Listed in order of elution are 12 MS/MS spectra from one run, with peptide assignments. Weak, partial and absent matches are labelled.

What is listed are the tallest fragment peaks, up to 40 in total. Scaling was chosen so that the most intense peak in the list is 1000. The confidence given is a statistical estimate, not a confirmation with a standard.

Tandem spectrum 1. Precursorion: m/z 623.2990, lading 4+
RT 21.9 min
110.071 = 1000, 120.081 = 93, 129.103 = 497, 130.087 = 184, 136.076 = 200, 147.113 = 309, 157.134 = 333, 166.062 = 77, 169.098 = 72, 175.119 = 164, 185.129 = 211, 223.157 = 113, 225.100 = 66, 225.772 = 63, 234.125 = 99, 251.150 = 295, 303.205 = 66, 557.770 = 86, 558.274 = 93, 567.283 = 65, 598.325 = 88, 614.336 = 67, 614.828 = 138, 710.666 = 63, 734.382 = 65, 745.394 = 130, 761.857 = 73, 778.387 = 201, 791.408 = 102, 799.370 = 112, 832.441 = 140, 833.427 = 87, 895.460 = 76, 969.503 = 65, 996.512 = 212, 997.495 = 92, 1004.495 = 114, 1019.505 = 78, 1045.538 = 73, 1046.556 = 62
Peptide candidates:
- ALLHSSHM(+15.99)YHEAQHSFASHGVK | 0.90
Mass error: +0.4 ppm
Fragment matches:
m/z 110.071: imm H
m/z 129.103: y1-H2O
m/z 157.134: a2
m/z 147.113: y1
m/z 251.150: internal LH
m/z 185.129: b2
m/z 136.076: imm Y
m/z 130.087: y1-NH3
m/z 832.441: y8
m/z 745.394: y7
m/z 223.157: internal LH-CO
m/z 799.370: y14^2+
m/z 120.081: imm F
m/z 598.325: y6
m/z 303.205: y3
m/z 225.100: internal HS
m/z 969.503: y9

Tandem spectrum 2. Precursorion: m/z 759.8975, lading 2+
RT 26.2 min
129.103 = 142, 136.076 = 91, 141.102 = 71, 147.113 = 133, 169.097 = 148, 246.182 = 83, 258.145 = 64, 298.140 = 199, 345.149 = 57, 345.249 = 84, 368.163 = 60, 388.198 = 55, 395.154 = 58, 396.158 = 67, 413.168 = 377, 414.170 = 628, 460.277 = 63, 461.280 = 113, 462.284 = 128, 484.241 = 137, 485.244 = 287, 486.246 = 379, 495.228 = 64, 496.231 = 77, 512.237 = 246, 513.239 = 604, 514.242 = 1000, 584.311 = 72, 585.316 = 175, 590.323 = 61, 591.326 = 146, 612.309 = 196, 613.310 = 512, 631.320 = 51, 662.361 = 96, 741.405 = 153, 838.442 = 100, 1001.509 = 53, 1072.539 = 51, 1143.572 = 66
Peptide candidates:
- RPGDAEIVYAATQK | 0.90
Mass error: -2.2 ppm
Fragment matches:
m/z 129.103: y1-H2O
m/z 147.113: y1
m/z 838.442: b8
m/z 136.076: imm Y
m/z 1143.572: b11
m/z 258.145: y2-NH3
m/z 1001.509: b9
m/z 1072.539: b10

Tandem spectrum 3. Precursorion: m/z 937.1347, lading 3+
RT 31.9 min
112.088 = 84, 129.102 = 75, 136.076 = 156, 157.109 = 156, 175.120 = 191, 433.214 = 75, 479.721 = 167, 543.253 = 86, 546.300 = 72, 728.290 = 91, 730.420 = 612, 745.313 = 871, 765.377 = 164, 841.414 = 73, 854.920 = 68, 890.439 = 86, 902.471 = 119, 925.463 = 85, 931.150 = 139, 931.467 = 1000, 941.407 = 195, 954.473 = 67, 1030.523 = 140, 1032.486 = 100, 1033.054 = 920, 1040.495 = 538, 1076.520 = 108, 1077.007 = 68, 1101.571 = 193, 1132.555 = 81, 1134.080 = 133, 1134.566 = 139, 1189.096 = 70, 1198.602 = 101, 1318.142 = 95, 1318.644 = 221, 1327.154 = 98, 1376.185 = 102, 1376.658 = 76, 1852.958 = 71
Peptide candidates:
- RQEESDGRPVQGNQLAQGDATLGINR | 0.60
Fragment matches:
m/z 931.467: prec-NH3^3+
m/z 1033.054: y20^2+
m/z 745.313: b6
m/z 1318.644: y25-NH3^2+
m/z 941.407: b8-NH3
m/z 175.120: y1
m/z 479.721: b8^2+
m/z 157.109: y1-H2O
m/z 1134.080: y22^2+
m/z 1198.602: y23^2+
m/z 1327.154: y25^2+
m/z 1318.142: b25^2+
m/z 728.290: b6-NH3
m/z 543.253: b4
m/z 112.088: imm R-NH3

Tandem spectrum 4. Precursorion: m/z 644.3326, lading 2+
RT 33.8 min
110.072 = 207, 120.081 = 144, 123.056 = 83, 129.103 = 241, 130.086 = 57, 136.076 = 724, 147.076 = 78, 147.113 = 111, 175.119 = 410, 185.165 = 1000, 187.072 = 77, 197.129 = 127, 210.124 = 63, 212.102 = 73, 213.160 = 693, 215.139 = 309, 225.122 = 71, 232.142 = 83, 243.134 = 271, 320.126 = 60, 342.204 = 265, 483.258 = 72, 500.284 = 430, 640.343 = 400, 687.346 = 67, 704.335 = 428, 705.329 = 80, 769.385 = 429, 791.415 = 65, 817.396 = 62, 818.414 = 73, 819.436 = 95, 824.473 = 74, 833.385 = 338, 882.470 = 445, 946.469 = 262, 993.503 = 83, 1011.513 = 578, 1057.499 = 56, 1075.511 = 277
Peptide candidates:
- VLELEGM(+15.99)PVER | 0.99
Mass error: -2.6 ppm
Fragment matches:
m/z 185.165: a2
m/z 213.160: b2
m/z 1011.513: y9-CH4SO
m/z 882.470: y8-CH4SO
m/z 500.284: y4
m/z 769.385: y7-CH4SO
m/z 704.335: y6
m/z 175.119: y1
m/z 640.343: y6-CH4SO
m/z 833.385: y7
m/z 215.139: internal LE-CO
m/z 1075.511: y9
m/z 243.134: internal LE
m/z 342.204: b3
m/z 946.469: y8
m/z 197.129: internal PV
m/z 187.072: internal EG
m/z 483.258: y4-NH3
m/z 225.122: internal LE-H2O
m/z 1057.499: y9-H2O

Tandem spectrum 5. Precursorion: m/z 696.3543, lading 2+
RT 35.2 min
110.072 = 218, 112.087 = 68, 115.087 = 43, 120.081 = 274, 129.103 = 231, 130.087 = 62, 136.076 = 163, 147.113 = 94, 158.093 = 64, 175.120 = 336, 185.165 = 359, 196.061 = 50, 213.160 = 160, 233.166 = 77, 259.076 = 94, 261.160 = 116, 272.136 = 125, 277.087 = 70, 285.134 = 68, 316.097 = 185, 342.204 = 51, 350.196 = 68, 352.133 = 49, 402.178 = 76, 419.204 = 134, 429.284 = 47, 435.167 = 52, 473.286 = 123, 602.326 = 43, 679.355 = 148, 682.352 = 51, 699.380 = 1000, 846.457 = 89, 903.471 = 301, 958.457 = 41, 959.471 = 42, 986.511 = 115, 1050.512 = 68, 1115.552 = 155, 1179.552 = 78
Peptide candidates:
- LVEM(+15.99)GFPEAQVR | 0.99
Mass error: +1.8 ppm
Fragment matches:
m/z 699.380: y6
m/z 185.165: a2
m/z 175.120: y1
m/z 903.471: y8
m/z 120.081: imm F
m/z 213.160: b2
m/z 1115.552: y10-CH4SO
m/z 473.286: y4
m/z 986.511: y9-CH4SO
m/z 259.076: internal EM(+15.99)-H2O
m/z 846.457: y7
m/z 1179.552: y10
m/z 277.087: internal EM(+15.99)
m/z 350.196: y6^2+
m/z 112.087: imm R-NH3
m/z 1050.512: y9
m/z 158.093: y1-NH3
m/z 342.204: b3
m/z 682.352: y6-NH3
m/z 352.133: internal M(+15.99)GF
m/z 602.326: y5

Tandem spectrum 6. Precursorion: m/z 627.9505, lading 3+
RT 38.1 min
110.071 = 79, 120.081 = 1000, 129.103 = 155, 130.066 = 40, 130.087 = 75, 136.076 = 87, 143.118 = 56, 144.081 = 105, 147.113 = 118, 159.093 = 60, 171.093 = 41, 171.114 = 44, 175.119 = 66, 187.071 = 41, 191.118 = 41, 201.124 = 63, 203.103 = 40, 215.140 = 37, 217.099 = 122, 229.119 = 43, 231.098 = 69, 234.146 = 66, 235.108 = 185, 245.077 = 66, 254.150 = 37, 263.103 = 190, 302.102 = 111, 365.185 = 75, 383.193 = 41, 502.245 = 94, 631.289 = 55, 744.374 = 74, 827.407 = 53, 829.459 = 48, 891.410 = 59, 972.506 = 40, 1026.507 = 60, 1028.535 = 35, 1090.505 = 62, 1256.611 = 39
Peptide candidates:
- FDEGLTEAQM(+15.99)IEHMSK | 0.99
Mass error: +0.6 ppm
Fragment matches:
m/z 120.081: imm F
m/z 263.103: b2
m/z 235.108: a2
m/z 129.103: y1-H2O
m/z 147.113: y1
m/z 302.102: internal DEG
m/z 502.245: y4
m/z 110.071: imm H
m/z 130.087: y1-NH3
m/z 365.185: y3
m/z 744.374: y6
m/z 231.098: internal TE
m/z 234.146: y2
m/z 245.077: internal DE
m/z 1090.505: y9
m/z 1026.507: y9-CH4SO
m/z 891.410: y7
m/z 143.118: internal GL-CO
m/z 631.289: y5
m/z 827.407: y7-CH4SO
m/z 171.114: internal GL
m/z 187.071: internal EG
m/z 203.103: internal TE-CO
m/z 215.140: internal LT

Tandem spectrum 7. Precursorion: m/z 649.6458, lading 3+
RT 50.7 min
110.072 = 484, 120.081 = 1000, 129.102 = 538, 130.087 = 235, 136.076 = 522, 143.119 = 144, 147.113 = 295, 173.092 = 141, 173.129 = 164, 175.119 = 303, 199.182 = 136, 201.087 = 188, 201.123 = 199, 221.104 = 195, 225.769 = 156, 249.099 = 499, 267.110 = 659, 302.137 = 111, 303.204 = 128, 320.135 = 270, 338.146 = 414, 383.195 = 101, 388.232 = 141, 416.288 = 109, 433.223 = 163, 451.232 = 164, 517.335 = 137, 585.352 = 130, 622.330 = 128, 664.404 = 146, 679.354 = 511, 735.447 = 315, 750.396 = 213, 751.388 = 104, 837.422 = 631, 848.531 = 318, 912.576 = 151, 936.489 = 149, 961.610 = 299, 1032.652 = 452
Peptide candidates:
- AETVAYNDFVSAGSFAAAR | 0.99
Mass error: -0.7 ppm
Fragment matches:
m/z 120.081: imm F
m/z 837.422: y9
m/z 136.076: imm Y
m/z 679.354: y7
m/z 175.119: y1
m/z 750.396: y8
m/z 201.087: b2
m/z 936.489: y10
m/z 173.092: a2
m/z 388.232: y4
m/z 622.330: y6
m/z 302.137: b3
m/z 383.195: b4-H2O

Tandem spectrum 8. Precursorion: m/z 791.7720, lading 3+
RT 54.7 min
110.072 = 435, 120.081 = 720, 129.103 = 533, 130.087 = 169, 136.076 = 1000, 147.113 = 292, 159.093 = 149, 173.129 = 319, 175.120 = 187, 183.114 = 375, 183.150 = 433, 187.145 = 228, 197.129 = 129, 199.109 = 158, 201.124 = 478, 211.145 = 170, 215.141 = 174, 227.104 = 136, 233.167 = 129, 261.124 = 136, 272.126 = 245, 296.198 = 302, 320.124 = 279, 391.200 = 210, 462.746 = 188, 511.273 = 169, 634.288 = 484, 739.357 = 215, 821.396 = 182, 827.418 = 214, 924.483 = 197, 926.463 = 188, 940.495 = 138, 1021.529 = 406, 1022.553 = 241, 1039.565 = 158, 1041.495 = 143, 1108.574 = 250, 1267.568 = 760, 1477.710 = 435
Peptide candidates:
- GRWPTTQIVLISPPPIDEPTR | 0.90
Mass error: +3.8 ppm
Fragment matches:
m/z 1021.529: y9
m/z 1108.574: y10
m/z 1022.553: b9-NH3
m/z 827.418: b7
m/z 924.483: y8
m/z 462.746: y8^2+
m/z 175.120: y1
m/z 511.273: y9^2+
m/z 1039.565: b9
m/z 159.093: imm W
m/z 940.495: b8

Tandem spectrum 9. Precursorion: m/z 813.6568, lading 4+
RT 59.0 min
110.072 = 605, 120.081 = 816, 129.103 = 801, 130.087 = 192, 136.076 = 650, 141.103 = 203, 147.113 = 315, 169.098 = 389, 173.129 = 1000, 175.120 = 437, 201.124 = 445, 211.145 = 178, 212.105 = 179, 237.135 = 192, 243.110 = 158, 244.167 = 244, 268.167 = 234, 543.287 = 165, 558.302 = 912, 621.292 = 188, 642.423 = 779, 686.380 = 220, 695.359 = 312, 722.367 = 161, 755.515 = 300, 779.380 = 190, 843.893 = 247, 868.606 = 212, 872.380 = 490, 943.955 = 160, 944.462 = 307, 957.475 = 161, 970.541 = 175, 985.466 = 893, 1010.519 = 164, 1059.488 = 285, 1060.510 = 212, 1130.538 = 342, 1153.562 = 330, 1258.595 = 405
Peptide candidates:
- VHVEYEDLPAVLSIEDAIQANSYHPNTAR | 0.90
Mass error: +2.6 ppm
Fragment matches:
m/z 173.129: internal LS-CO
m/z 558.302: y5
m/z 985.466: b8
m/z 136.076: imm Y
m/z 110.072: imm H
m/z 872.380: b7
m/z 201.124: internal LS
m/z 175.120: y1
m/z 1258.595: y11
m/z 169.098: internal PA
m/z 1130.538: y10
m/z 1153.562: b10
m/z 695.359: y6
m/z 944.462: y17^2+ iso1
m/z 843.893: y15^2+
m/z 268.167: internal PAV
m/z 141.103: internal PA-CO
m/z 237.135: b2
m/z 779.380: y14^2+
m/z 621.292: y11-NH3^2+
m/z 212.105: internal PN
m/z 211.145: internal LP
m/z 957.475: a8
m/z 943.955: y17^2+

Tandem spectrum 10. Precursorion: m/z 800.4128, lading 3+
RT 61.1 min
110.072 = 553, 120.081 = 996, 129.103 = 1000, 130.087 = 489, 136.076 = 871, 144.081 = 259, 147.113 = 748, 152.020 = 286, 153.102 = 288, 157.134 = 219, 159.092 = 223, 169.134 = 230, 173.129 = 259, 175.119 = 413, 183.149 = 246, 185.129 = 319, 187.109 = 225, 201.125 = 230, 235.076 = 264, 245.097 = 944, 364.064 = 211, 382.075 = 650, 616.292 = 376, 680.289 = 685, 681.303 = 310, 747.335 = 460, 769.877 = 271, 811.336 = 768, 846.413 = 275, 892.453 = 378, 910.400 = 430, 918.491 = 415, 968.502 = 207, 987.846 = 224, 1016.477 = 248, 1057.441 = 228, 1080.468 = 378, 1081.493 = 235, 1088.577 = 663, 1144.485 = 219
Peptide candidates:
- LALALGDENAVPM(+15.99)PVAAAANEAFK | 0.60
Fragment matches:
m/z 129.103: y1-H2O
m/z 120.081: imm F
m/z 147.113: y1
m/z 1088.577: y11
m/z 130.087: y1-NH3
m/z 892.453: y9
m/z 185.129: b2
m/z 157.134: a2
m/z 968.502: b10

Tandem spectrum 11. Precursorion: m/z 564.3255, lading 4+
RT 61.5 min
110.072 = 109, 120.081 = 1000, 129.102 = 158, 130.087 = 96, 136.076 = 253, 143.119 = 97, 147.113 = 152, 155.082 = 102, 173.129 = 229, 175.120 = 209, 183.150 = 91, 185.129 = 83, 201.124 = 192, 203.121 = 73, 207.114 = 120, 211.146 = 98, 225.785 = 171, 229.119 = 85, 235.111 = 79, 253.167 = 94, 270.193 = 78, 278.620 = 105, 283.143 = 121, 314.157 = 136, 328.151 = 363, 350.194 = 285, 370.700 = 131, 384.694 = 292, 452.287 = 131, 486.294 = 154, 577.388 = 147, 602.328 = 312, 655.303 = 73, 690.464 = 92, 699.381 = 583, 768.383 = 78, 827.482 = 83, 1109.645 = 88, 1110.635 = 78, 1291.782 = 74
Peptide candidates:
- IRPPLISFQGISFVPGQIER | 0.90
Mass error: +4.2 ppm
Fragment matches:
m/z 120.081: imm F
m/z 699.381: y6
m/z 602.328: y5
m/z 350.194: y6^2+
m/z 173.129: internal IS-CO
m/z 175.120: y1
m/z 201.124: internal IS
m/z 577.388: b5
m/z 283.143: internal PGQ
m/z 207.114: internal SF-CO
m/z 155.082: internal PG
m/z 211.146: internal PL
m/z 253.167: b2-NH3
m/z 690.464: b6
m/z 183.150: internal PL-CO
m/z 1109.645: b10
m/z 235.111: internal SF
m/z 270.193: b2

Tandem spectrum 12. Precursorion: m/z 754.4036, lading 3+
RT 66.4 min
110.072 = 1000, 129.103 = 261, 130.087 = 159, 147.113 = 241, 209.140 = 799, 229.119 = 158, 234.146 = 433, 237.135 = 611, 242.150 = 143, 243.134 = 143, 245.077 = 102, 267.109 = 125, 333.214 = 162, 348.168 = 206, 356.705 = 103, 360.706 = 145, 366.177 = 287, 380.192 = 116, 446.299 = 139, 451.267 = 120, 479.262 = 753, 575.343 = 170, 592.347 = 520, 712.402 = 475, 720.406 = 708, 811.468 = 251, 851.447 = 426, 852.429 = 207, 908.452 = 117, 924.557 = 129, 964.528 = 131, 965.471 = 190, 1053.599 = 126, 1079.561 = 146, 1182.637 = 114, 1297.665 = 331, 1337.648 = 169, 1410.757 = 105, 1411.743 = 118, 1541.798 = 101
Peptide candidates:
- HVEIIQMIDEELVHEIVSK | 0.90
Mass error: +5.1 ppm
Fragment matches:
m/z 110.072: imm H
m/z 209.140: a2
m/z 479.262: b4
m/z 720.406: b6
m/z 237.135: b2
m/z 592.347: b5
m/z 712.402: y6
m/z 234.146: y2
m/z 851.447: b7
m/z 1297.665: y11
m/z 366.177: b3
m/z 129.103: y1-H2O
m/z 811.468: y7
m/z 147.113: y1
m/z 348.168: b3-H2O
m/z 575.343: y5
m/z 1337.648: b11
m/z 333.214: y3
m/z 130.087: y1-NH3
m/z 229.119: internal VE
m/z 1079.561: b9
m/z 360.706: b6^2+
m/z 243.134: internal EI
m/z 242.150: internal IQ
m/z 446.299: y4
m/z 964.528: b8
m/z 924.557: y8
m/z 1053.599: y9
m/z 267.109: internal HE
m/z 451.267: a4
m/z 908.452: b15^2+
m/z 380.192: internal HEI
m/z 1182.637: y10
m/z 1410.757: y12
m/z 356.705: y6^2+
m/z 245.077: internal DE
m/z 1541.798: y13

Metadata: Proteins were digested with trypsin. Fragmentation was done with HCD.